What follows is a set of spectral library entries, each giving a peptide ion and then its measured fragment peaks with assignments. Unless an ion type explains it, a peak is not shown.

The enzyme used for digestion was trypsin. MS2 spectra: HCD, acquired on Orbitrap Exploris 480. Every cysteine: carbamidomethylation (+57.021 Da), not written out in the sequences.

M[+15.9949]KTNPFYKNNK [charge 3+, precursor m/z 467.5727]
120.080 22 immonium F
129.102 100 y1-H2O
130.087 9 y1-NH3
136.075 23 immonium Y
147.112 19 y1
212.139 7 b2-CH4SO
261.156 5 y2
276.139 5 b2
286.134 5 b5-NH3^2
294.643 7 b5^2
333.679 5 y5^2
375.199 10 y3
446.238 32 precursor-CH4SO^3
455.743 17 y7^2
461.901 8 precursor-NH3^3
491.227 31 b4
503.294 15 y4
563.287 19 y9^2
627.325 5 y10^2
649.332 9 y5-NH3
666.355 42 y5
813.424 6 y6
910.478 7 y7
Estimated probability: 99%

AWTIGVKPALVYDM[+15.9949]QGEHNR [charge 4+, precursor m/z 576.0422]
101.071 30 immonium Q
110.071 19 immonium H
136.075 99 immonium Y
159.091 34 immonium W
169.097 21 internal PA
175.119 29 y1
185.165 34 internal LV-CO
187.144 89 internal TI-CO
213.160 23 internal LV
215.139 27 internal TI
230.129 88 a2
258.123 100 b2
272.161 22 internal TIG
282.181 24 internal PAL
289.162 18 y2
359.171 22 b3
426.222 22 y3
444.191 27 y7^2
501.706 20 y8^2
551.237 20 y9-CH4SO^2
583.235 46 y9^2
610.636 29 y16^3
612.284 51 y5
632.770 23 y10^2
648.332 38 y17^3
682.015 55 y18^3
689.311 17 y11^2
740.344 30 y6
741.356 38 y13-CH4SO^2
773.359 94 y13^2
837.401 22 y14^2
887.374 16 y7
906.935 21 y16-NH3^2
915.450 32 y16^2
938.403 18 y8-CH4SO
1002.405 25 y8
1101.471 17 y9-CH4SO
1165.465 29 y9
Estimated probability: 99%

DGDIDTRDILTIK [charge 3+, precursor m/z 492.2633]
129.102 79 y1-H2O
130.086 41 y1-NH3
145.061 50 a2
147.113 92 y1
173.055 52 b2
260.196 30 y2
288.082 31 b3
480.298 100 y8^2
537.811 100 y9^2
594.355 74 y10^2
651.866 59 y11^2
680.377 44 y12^2
Estimated probability: 99%

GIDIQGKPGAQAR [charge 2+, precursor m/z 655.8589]
101.071 7 immonium Q
143.118 13 a2
171.113 9 b2
175.118 9 y1
286.139 46 b3
314.181 8 internal QGK
371.228 13 a4
399.223 12 b4
414.197 6 internal DIQG
448.243 6 y9-NH3^2
456.753 7 y9^2
513.296 16 y10^2
570.809 18 y11^2
599.324 100 y6
647.349 9 precursor-NH3^2
727.420 9 y7
784.441 57 y8
895.474 8 y9-NH3
912.499 41 y9
1140.610 6 y11
Estimated probability: 99%